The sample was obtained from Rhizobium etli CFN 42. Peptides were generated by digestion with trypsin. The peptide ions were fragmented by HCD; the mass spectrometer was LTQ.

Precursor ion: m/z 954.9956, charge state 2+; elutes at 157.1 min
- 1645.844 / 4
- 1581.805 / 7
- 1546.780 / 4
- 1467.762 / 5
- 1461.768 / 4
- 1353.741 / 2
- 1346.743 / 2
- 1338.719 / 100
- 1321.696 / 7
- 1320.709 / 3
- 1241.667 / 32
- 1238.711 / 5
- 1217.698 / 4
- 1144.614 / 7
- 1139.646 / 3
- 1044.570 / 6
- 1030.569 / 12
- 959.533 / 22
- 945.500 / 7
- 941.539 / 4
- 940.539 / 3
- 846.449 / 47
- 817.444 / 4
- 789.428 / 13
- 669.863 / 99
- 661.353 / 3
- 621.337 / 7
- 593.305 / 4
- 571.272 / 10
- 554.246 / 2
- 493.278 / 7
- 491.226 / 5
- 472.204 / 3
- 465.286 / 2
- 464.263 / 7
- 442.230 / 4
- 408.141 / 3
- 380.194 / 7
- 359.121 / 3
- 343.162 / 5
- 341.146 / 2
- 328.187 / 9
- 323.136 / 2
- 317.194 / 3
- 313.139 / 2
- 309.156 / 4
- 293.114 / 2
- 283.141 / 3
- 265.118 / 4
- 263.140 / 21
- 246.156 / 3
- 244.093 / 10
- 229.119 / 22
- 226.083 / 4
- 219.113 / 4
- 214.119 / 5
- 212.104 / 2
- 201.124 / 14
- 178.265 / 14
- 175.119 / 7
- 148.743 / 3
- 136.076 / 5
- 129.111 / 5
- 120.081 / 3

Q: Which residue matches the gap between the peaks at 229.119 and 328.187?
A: Observed difference: 99.068. Matching residue: valine (V). Residue mass: 99.068.

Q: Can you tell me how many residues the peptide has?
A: A total of 18 residues.

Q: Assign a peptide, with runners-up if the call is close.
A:
  DLVNEPPNALGPVEFAAR 0.99

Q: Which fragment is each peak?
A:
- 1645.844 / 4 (unassigned)
- 1581.805 / 7 (y15)
- 1546.780 / 4 (unassigned)
- 1467.762 / 5 (y14)
- 1461.768 / 4 (unassigned)
- 1353.741 / 2 (unassigned)
- 1346.743 / 2 (unassigned)
- 1338.719 / 100 (y13)
- 1321.696 / 7 (y13-NH3)
- 1320.709 / 3 (y13-H2O)
- 1241.667 / 32 (y12)
- 1238.711 / 5 (unassigned)
- 1217.698 / 4 (unassigned)
- 1144.614 / 7 (y11)
- 1139.646 / 3 (unassigned)
- 1044.570 / 6 (unassigned)
- 1030.569 / 12 (y10)
- 959.533 / 22 (y9)
- 945.500 / 7 (unassigned)
- 941.539 / 4 (unassigned)
- 940.539 / 3 (unassigned)
- 846.449 / 47 (y8)
- 817.444 / 4 (unassigned)
- 789.428 / 13 (y7)
- 669.863 / 99 (y13^2+)
- 661.353 / 3 (y13-NH3^2+)
- 621.337 / 7 (y12^2+)
- 593.305 / 4 (y5)
- 571.272 / 10 (b5)
- 554.246 / 2 (b5-NH3)
- 493.278 / 7 (PPNAL internal)
- 491.226 / 5 (unassigned)
- 472.204 / 3 (unassigned)
- 465.286 / 2 (unassigned)
- 464.263 / 7 (y4)
- 442.230 / 4 (b4)
- 408.141 / 3 (unassigned)
- 380.194 / 7 (PPNA internal)
- 359.121 / 3 (unassigned)
- 343.162 / 5 (VNE internal)
- 341.146 / 2 (NEP internal)
- 328.187 / 9 (b3)
- 323.136 / 2 (NEP-H2O internal)
- 317.194 / 3 (y3)
- 313.139 / 2 (unassigned)
- 309.156 / 4 (PPN internal)
- 293.114 / 2 (unassigned)
- 283.141 / 3 (PNA internal)
- 265.118 / 4 (unassigned)
- 263.140 / 21 (unassigned)
- 246.156 / 3 (y2)
- 244.093 / 10 (NE internal)
- 229.119 / 22 (b2)
- 226.083 / 4 (NE-H2O internal)
- 219.113 / 4 (FA internal)
- 214.119 / 5 (VN internal)
- 212.104 / 2 (PN internal)
- 201.124 / 14 (a2)
- 178.265 / 14 (unassigned)
- 175.119 / 7 (y1)
- 148.743 / 3 (unassigned)
- 136.076 / 5 (unassigned)
- 129.111 / 5 (unassigned)
- 120.081 / 3 (immonium F)

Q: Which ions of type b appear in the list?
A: b2, b3, b4 and b5.

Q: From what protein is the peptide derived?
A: Probable cytosol aminopeptidase (pepA, Q2KA77), residues 185 to 202.

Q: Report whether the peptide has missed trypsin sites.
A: Count: 0.

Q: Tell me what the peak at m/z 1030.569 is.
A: m/z 1030.569 is due to y10, that is, the last 10 residues (ALGPVEFAAR), charge 1+.